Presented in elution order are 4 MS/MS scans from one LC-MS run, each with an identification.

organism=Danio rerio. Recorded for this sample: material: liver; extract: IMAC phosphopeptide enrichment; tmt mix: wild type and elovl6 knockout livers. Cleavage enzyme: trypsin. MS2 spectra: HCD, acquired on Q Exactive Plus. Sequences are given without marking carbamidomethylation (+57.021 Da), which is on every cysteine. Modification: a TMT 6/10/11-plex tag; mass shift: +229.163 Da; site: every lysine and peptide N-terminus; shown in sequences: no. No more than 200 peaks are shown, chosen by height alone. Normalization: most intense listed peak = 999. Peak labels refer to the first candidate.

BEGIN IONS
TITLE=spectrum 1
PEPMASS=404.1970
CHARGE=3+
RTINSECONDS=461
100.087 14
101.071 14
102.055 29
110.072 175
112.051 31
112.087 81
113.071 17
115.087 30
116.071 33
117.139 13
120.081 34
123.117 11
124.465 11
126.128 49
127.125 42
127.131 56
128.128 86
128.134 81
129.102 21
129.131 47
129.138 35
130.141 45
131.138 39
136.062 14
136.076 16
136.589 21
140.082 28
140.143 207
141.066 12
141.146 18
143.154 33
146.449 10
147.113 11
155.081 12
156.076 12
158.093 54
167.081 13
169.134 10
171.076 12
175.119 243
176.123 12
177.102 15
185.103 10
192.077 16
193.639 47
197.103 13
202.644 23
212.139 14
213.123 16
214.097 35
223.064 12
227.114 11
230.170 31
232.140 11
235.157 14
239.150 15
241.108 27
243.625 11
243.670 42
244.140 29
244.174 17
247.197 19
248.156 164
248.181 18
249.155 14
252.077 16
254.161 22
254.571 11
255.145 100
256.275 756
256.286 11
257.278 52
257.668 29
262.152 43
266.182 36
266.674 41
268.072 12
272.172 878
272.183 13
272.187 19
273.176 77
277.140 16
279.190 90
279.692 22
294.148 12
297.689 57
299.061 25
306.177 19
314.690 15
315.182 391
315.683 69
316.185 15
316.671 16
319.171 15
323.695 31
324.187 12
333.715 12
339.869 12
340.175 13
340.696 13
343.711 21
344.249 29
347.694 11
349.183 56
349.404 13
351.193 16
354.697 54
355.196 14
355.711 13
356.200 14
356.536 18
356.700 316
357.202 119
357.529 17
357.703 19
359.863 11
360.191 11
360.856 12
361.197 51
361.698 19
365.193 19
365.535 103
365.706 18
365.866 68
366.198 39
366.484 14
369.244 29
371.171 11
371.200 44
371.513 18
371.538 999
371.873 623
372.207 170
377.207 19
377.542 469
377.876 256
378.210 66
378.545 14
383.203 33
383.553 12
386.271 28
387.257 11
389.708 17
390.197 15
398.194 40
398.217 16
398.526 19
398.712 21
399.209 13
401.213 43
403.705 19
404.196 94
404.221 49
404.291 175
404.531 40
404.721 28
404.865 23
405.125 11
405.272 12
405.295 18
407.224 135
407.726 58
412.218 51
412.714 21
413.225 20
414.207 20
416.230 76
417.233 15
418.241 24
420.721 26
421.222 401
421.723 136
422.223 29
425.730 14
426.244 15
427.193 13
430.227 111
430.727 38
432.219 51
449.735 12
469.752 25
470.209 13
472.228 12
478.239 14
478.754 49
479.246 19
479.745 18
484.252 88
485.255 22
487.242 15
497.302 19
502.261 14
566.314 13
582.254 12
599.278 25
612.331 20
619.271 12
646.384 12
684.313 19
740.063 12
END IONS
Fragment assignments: 175.119 y1, 272.172 y2, 136.589 y2^2+, 401.213 y3, 386.271 b1, 193.639 b1^2+, 257.668 b2^2+, 315.182 b3^2+, 470.209 b5^2+, 158.093 y1-17, 254.161 y2-18, 255.145 y2-17, 383.203 y3-18, 484.252 y4-98, 599.278 y5-98, 497.302 b2-17, 249.155 b2-17^2+, 612.331 b3-17, 306.177 b3-18^2+, 356.700 b4-98^2+, 421.222 b5-98^2+, 469.752 b6-98^2+, 371.538 precursor-98^3+, 398.194 precursor-18^3+, 404.196 precursor^3+, 101.071 imm(Q), 102.055 imm(E), 112.087 imm(R-17), 230.170 whole tag, 126.128 tag reporter, 127.125 tag reporter, 127.131 tag reporter, 128.128 tag reporter, 128.134 tag reporter, 129.131 tag reporter, 129.138 tag reporter, 130.141 tag reporter, 131.138 tag reporter, 176.123 y1 iso1, 273.176 y2 iso1, 315.683 b3^2+ iso1, 316.185 b3^2+ iso2, 357.202 b4-98^2+ iso1, 357.703 b4-98^2+ iso2, 371.873 precursor-98^3+ iso1, 372.207 precursor-98^3+ iso2, 398.526 precursor-18^3+ iso1, 404.531 precursor^3+ iso1, 404.865 precursor^3+ iso2, 421.723 b5-98^2+ iso1, 422.223 b5-98^2+ iso2, 485.255 y4-98 iso1
Match: RQDT[Phospho]EPR
Assignment confidence: 99%
Formula: C43[13C]4H81N15[15N]O19P

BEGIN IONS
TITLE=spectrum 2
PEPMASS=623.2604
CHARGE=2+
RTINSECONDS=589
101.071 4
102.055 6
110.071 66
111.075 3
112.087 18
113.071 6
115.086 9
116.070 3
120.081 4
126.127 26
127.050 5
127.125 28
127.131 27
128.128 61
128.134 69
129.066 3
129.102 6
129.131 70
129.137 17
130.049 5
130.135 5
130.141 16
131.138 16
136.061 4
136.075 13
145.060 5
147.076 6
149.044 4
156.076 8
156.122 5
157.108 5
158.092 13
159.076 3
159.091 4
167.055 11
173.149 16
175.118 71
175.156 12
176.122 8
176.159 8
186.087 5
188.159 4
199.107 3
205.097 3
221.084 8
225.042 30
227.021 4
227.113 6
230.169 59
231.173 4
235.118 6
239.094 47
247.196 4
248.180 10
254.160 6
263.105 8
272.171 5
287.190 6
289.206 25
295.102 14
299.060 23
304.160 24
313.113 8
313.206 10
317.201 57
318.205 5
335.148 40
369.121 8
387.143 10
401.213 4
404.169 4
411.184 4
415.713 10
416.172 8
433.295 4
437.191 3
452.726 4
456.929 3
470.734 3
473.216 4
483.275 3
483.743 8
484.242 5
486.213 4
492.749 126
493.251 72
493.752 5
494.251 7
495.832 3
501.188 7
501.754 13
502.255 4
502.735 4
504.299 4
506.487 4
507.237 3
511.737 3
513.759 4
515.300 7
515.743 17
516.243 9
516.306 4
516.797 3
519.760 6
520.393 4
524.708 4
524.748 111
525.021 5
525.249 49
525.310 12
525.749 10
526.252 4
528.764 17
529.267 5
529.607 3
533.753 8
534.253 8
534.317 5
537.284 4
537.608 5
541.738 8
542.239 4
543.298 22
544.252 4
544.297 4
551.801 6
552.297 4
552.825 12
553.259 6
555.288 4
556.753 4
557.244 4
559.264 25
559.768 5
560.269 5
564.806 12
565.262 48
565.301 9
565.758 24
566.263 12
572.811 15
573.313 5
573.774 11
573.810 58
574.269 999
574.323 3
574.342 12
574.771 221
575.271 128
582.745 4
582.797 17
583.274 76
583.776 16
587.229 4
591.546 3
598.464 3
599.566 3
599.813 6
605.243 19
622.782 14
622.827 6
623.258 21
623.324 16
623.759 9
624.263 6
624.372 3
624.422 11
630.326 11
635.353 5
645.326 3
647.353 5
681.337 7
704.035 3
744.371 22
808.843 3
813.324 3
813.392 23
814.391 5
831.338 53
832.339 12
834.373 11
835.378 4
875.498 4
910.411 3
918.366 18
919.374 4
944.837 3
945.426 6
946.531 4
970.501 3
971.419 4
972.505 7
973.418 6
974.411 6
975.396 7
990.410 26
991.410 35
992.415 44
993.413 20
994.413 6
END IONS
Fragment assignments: 175.118 y1, 335.148 y2, 317.201 b1, 543.298 b3, 630.326 b4, 744.371 b5, 157.108 y1-18, 158.092 y1-17, 404.169 y3-98, 605.243 y5-98, 831.338 y7-98, 416.172 y7-98^2+, 813.392 b6-98, 973.418 b7-98, 289.206 a1, 515.300 a3, 574.269 precursor-98^2+, 623.258 precursor^2+, 102.055 imm(E), 112.087 imm(R-17), 230.169 whole tag, 126.127 tag reporter, 127.125 tag reporter, 127.131 tag reporter, 128.128 tag reporter, 128.134 tag reporter, 129.131 tag reporter, 129.137 tag reporter, 130.135 tag reporter, 130.141 tag reporter, 131.138 tag reporter, 176.122 y1 iso1, 231.173 whole tag iso1, 318.205 b1 iso1, 516.306 a3 iso1, 544.297 b3 iso1, 574.771 precursor-98^2+ iso1, 575.271 precursor-98^2+ iso2, 623.759 precursor^2+ iso1, 624.263 precursor^2+ iso2, 814.391 b6-98 iso1, 832.339 y7-98 iso1
Match: SPESNS[Phospho]CR
Assignment confidence: 98%
Formula: C42[13C]4H78N14[15N]O21PS

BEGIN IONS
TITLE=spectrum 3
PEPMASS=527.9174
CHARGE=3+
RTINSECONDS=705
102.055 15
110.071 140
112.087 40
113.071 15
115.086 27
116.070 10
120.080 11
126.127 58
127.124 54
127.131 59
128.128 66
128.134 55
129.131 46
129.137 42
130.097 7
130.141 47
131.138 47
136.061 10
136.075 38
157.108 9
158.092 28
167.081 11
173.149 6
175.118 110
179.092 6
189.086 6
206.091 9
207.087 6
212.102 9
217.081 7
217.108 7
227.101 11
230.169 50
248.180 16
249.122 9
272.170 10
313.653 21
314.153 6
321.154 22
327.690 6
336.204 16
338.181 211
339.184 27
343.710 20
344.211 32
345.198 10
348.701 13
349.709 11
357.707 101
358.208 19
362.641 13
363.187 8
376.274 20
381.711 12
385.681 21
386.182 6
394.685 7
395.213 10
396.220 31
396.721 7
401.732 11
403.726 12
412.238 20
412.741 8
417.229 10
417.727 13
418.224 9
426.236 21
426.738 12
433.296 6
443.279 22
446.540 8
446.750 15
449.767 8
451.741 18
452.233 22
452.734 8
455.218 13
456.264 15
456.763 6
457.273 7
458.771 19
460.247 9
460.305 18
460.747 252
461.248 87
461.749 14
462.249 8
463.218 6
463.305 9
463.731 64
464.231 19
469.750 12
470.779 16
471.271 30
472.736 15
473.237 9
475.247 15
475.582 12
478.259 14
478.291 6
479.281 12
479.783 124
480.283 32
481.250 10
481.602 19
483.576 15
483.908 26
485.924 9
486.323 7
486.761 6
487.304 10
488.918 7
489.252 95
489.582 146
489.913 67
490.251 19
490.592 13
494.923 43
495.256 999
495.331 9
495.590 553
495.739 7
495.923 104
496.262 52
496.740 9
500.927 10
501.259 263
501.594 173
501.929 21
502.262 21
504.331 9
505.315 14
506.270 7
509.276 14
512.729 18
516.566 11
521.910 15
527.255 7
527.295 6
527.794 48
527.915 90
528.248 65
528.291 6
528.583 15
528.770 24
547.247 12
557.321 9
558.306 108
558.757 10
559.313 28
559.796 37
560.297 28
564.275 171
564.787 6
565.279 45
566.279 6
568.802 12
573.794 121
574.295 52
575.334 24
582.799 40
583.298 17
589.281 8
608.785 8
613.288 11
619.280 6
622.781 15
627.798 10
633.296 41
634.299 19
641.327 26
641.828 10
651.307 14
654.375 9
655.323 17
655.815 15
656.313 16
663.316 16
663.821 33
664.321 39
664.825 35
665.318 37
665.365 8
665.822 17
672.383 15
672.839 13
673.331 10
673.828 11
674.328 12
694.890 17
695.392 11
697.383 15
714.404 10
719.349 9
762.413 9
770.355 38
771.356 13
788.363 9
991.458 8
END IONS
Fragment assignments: 175.118 y1, 338.181 y2, 564.275 y4, 344.211 b1, 443.279 b2, 558.306 b3, 714.404 b4, 357.707 b4^2+, 426.236 b5^2+, 622.781 b8^2+, 157.108 y1-18, 158.092 y1-17, 321.154 y2-17, 547.247 y4-17, 633.296 y5-98, 770.355 y6-98, 385.681 y6-98^2+, 463.731 y7-98^2+, 697.383 b4-17, 348.701 b4-18^2+, 417.229 b5-18^2+, 417.727 b5-17^2+, 460.747 b6-98^2+, 509.276 b7-98^2+, 573.794 b8-98^2+, 655.323 b9-98^2+, 495.256 precursor-98^3+, 521.910 precursor-18^3+, 527.915 precursor^3+, 227.101 internal-PE, 102.055 imm(E), 110.071 imm(H), 112.087 imm(R-17), 136.075 imm(Y), 230.169 whole tag, 126.127 tag reporter, 127.124 tag reporter, 127.131 tag reporter, 128.128 tag reporter, 128.134 tag reporter, 129.131 tag reporter, 129.137 tag reporter, 130.141 tag reporter, 131.138 tag reporter, 339.184 y2 iso1, 358.208 b4^2+ iso1, 386.182 y6-98^2+ iso1, 426.738 b5^2+ iso1, 461.248 b6-98^2+ iso1, 461.749 b6-98^2+ iso2, 462.249 b6-98^2+ iso3, 464.231 y7-98^2+ iso1, 495.590 precursor-98^3+ iso1, 495.923 precursor-98^3+ iso2, 496.262 precursor-98^3+ iso3, 528.248 precursor^3+ iso1, 528.583 precursor^3+ iso2, 559.313 b3 iso1, 565.279 y4 iso1, 566.279 y4 iso2, 574.295 b8-98^2+ iso1, 634.299 y5-98 iso1, 771.356 y6-98 iso1
Match: NVDRHS[Phospho]PEYR
Assignment confidence: 99%
Formula: C61[13C]4H102N20[15N]O23P

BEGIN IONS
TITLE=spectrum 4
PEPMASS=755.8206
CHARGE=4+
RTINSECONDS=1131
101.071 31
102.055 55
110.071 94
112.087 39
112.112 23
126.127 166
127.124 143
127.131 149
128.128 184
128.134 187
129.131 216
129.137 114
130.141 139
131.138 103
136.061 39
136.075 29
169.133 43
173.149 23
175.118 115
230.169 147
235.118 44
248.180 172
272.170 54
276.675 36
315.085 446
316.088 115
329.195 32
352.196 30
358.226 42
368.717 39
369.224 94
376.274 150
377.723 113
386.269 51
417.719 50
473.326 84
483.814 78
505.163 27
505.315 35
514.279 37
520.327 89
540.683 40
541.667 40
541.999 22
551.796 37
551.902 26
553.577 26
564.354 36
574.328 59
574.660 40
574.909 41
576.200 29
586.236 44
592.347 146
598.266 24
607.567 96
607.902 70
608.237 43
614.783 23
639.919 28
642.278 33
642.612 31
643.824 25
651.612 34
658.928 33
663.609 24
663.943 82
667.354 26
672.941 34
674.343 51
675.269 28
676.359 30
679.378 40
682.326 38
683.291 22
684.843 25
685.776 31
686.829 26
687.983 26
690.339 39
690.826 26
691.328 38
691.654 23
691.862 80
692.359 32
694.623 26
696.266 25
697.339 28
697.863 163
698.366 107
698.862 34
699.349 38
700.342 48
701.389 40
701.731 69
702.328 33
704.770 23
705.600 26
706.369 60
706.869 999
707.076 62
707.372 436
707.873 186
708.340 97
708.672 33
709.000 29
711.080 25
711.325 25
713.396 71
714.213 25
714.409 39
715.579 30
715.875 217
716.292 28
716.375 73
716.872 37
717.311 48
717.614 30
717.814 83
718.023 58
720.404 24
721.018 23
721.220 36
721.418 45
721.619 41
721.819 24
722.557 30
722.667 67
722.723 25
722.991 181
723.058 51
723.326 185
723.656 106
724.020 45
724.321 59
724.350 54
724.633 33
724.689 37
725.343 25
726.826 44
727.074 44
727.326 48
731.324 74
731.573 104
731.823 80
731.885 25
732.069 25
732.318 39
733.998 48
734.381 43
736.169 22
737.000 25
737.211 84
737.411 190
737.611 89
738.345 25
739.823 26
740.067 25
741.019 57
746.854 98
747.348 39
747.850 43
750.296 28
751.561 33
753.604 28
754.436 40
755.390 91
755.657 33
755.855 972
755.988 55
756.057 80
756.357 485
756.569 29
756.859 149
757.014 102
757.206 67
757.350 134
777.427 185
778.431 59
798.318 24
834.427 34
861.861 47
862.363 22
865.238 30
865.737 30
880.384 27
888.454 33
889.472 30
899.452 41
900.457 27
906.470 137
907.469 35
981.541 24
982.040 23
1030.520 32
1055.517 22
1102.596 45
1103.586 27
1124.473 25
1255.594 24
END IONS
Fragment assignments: 376.274 y1, 505.315 y2, 592.347 y3, 720.404 y4, 777.427 y5, 906.470 y6, 1102.596 y8, 551.796 y8^2+, 386.269 b1, 685.776 b9^2+, 750.296 b10^2+, 705.600 b15^3+, 352.196 y4-17^2+, 888.454 y6-18, 643.824 y10-98^2+, 276.675 b3-98^2+, 731.324 precursor-98^4+, 739.823 precursor-64^4+, 751.561 precursor-17^4+, 101.071 imm(Q), 102.055 imm(E), 110.071 imm(H), 112.087 imm(R-17), 230.169 whole tag, 126.127 tag reporter, 127.124 tag reporter, 127.131 tag reporter, 128.128 tag reporter, 128.134 tag reporter, 129.131 tag reporter, 129.137 tag reporter, 130.141 tag reporter, 131.138 tag reporter, 731.573 precursor-98^4+ iso1, 731.823 precursor-98^4+ iso2, 732.069 precursor-98^4+ iso3, 740.067 precursor-64^4+ iso1, 778.431 y5 iso1, 907.469 y6 iso1
Match: RPS[Phospho]M[Oxidation]GEEEEEHDS[Phospho]PVEGQSEK
Assignment confidence: 90%
Formula: C111[13C]8H190N30[15N]2O53P2S